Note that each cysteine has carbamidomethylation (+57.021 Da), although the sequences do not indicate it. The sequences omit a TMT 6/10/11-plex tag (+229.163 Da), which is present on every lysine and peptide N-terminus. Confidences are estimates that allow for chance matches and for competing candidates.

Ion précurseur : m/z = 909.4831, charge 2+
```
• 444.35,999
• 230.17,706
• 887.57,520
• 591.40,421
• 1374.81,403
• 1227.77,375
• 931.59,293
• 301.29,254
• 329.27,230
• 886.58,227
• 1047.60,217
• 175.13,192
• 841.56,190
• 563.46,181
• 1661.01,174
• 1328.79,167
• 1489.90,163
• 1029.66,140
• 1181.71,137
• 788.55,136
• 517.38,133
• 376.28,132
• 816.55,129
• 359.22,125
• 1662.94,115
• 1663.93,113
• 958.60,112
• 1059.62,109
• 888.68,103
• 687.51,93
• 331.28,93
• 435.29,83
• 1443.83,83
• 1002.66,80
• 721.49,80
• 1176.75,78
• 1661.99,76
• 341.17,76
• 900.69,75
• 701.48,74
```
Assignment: VDFPQDQLT(fo)ALTGR
Confidence: 0.75
Not ruled out: VDFPQDQLTALT(fo)GR, probability 0.10; anything else, probability 0.15
Neutral mass: 1816.952 Da
Labelled peaks, taking the likeliest candidate:
y1	175.13
a1	301.29
b1	329.27
y8-H2O(2+)	435.29
b2	444.35
y5	517.38
a3	563.46
b3	591.40
a5	788.55
b5	816.55
y8	887.57
y8 isotope	888.68
prec-H2O(2+)	900.69
b6	931.59
y9	1002.66
b7	1059.62
y11	1227.77
y12	1374.81
y13	1489.90

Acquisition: Species of origin: Homo sapiens. Enzyme: trypsin. Instrument: Orbitrap Fusion; fragmentation: HCD. Fragments were measured at unit resolution, so match them within 0.5 m/z.